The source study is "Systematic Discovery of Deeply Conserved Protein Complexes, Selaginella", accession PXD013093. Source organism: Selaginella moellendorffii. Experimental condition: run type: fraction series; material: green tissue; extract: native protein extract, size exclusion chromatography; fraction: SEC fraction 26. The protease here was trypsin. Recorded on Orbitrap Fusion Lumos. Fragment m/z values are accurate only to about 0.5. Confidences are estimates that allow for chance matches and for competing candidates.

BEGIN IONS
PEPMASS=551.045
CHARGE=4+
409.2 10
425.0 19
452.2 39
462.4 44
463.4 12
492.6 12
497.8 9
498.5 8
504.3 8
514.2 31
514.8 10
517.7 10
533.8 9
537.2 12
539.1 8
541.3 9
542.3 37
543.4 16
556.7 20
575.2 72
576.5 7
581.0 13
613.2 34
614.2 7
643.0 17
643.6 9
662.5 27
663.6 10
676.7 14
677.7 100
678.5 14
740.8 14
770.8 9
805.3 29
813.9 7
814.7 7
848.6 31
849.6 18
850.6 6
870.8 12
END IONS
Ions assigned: {"y3": 462.4, "y4": 575.2, "y5": 662.5, "y6": 848.6, "y6^2": 425.0, "b10^2": 492.6, "b11^2": 556.7, "b12^2": 613.2, "b13^2": 677.7, "b13^3": 452.2, "b14^2": 770.8, "b14^3": 514.2, "b16^2": 870.8, "y3 iso1": 463.4, "y5 iso1": 663.6, "y6 iso1": 849.6}
Best hit: AHAVHPVTAVQLEWSLWTR
Match probability: 0.99
Modifications: none
Formula: C102H153N29O26
Theoretical neutral mass: 2200.1542 Da
Share of listed intensity explained: 63%
Bonds covered: 7 of 18
Neutral mass: 2200.151 Da
Residues the ladder does not order: A1-V10, W17-R19